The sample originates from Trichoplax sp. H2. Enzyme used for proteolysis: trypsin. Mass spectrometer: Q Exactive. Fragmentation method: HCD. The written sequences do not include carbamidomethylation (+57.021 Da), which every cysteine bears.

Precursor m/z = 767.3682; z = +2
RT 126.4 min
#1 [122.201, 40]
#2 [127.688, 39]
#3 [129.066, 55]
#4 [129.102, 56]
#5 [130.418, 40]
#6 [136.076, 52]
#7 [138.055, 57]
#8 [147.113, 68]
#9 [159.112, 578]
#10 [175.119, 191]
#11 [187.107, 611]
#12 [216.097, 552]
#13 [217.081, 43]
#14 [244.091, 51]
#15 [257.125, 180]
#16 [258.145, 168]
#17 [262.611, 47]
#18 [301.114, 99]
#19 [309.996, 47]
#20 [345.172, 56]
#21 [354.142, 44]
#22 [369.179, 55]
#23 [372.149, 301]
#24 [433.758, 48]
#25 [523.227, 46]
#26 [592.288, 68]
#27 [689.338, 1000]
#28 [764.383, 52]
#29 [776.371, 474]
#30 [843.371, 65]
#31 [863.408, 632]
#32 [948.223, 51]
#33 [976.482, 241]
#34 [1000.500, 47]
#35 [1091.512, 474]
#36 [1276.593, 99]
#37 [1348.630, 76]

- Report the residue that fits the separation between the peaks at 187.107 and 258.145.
  Measured gap 71.038 versus residue mass 71.037: a match to alanine (A).

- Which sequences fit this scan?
  SVAGQDLSSPGSCLR, secure, 99%

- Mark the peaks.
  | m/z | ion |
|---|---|
| 175.12 | y1 |
| 592.29 | y5 |
| 689.34 | y6 |
| 776.37 | y7 |
| 863.41 | y8 |
| 976.48 | y9 |
| 1091.51 | y10 |
| 1276.59 | y12 |
| 187.11 | b2 |
| 258.15 | b3 |
| 159.11 | a2 |
| 129.07 | int AG |
| 216.10 | int QD-CO |
| 244.09 | int QD |
| 257.13 | int AGQ |
| 301.11 | int GQD |
| 372.15 | int AGQD |

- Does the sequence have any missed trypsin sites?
  Missed cleavages: none.

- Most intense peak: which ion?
  m/z 689.338 is due to y6, that is, the last 6 residues (PGSCLR), charge 1+.

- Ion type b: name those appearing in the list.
  b2 and b3.

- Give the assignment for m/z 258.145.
  Ion b3 is the peak at m/z 258.145: the first 3 residues (SVA), charge 1+.